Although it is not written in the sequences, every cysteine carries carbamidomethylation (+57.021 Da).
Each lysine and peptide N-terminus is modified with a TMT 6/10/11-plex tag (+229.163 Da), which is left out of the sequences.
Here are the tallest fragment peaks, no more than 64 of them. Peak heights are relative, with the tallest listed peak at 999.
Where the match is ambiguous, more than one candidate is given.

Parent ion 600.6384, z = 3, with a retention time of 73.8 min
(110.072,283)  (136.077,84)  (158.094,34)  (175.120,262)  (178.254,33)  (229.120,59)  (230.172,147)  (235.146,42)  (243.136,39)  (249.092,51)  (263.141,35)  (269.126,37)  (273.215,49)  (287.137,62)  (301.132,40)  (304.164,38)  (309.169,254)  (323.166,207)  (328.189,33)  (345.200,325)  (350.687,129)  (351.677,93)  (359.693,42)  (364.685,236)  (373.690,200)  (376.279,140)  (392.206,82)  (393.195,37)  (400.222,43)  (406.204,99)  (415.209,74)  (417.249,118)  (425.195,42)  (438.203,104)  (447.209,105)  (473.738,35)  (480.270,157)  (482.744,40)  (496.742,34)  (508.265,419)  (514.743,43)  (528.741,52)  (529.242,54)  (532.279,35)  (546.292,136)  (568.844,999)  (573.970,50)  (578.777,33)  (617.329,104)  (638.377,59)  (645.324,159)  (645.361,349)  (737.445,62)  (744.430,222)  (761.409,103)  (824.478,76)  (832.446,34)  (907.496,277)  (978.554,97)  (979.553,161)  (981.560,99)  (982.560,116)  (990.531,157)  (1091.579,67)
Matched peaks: 110.07 immonium H; 136.08 immonium Y; 158.09 y1-NH3; 175.12 y1; 229.12 VE internal; 230.17 whole tag; 235.15 YV-CO internal; 243.14 EI internal; 249.09 TM[Oxidation] internal; 263.14 YV internal; 287.14 y2-NH3; 301.13 YH internal; 304.16 y2; 323.17 b3^2; 328.19 VVE internal; 345.20 b1; 364.69 b4-H2O^2; 373.69 b4^2; 400.22 y3-NH3; 417.25 y3; 438.20 b5-H2O^2; 447.21 b5^2; 480.27 a2; 508.27 b2; 528.74 b6^2; 529.24 b6^2 13C; 546.29 y4; 617.33 a3; 645.32 b3; 645.36 y5; 744.43 y6; 907.50 y7; 990.53 y8-CH4SO; 1091.58 y9-CH4SO
Plausible peptides:
* DYHTM[Oxidation]YVVEIER (99%)
Mods: oxidation on M5
Error: +9.5 ppm
Intensity explained: 60%
Neutral mass: 1798.893 Da

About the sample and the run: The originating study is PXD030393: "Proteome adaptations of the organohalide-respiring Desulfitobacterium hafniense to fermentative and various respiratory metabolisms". The sample is from Desulfitobacterium hafniense DCB-2. The sample: strain: DCB-2; material: cells; extract: OFF-Gel peptide fraction; fraction: 03. Protease for the digest: trypsin. Instrument: Orbitrap Fusion Lumos; fragmentation: HCD.